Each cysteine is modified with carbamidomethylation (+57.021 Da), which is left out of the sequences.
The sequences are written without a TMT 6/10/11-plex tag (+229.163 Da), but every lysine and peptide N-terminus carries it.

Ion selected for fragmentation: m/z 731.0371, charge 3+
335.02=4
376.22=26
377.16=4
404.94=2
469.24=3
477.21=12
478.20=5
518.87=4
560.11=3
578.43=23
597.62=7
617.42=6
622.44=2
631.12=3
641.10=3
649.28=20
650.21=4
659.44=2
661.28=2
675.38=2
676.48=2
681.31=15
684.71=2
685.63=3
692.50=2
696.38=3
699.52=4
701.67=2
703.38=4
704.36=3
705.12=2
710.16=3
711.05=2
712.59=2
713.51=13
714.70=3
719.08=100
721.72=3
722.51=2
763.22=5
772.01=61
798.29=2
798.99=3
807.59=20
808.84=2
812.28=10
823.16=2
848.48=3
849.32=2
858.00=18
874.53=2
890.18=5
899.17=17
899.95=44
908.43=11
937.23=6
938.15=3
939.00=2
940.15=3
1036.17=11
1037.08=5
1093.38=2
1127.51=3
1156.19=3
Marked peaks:
  376.22 y1 +K
  477.21 y2 +T
  649.28 y4 +AT
  812.28 y5 +Y
  692.50 y11++
  937.23 b7
  1036.17 b8 +V
  518.87 b8++
  1093.38 b9 +G
  597.62 b10++ +T
  772.01 b13++ +GQY
  807.59 b14++ +A
  858.00 b15++ +T
  908.43 b16++ +T
  681.31 b12-H2O++
  899.17 b16-H2O++
  578.43 y9++ or y3
  719.08 b5-H2O or y12-H2O++
  377.16 y1 M+1
  478.20 y2 M+1
  650.21 y4 M+1
  938.15 b7 M+1
  1037.08 b8 M+1
Call: DSM[+15.9949]SAAEVGTGQYATTK
Chance of being right: 99%
Monoisotopic mass: 2190.0880 Da; Matched intensity: 70%; Bonds covered: 10 of 16; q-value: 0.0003; Measured neutral mass: 2190.089 Da

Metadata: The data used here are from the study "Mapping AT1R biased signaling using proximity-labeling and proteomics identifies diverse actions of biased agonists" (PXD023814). The sample was obtained from Homo sapiens. Conditions of this sample: material: cells (streptavidin-enriched proximity-labeled proteins); genotype: doxycycline-inducible AT1R-APEX overexpression; extract: biotin-streptavidin enrichment; method: TMT multiplexed labeling, Orbitrap. The proteins were cleaved with trypsin. Fragmentation = CID. MS2 resolution: low (0.5 m/z tolerance).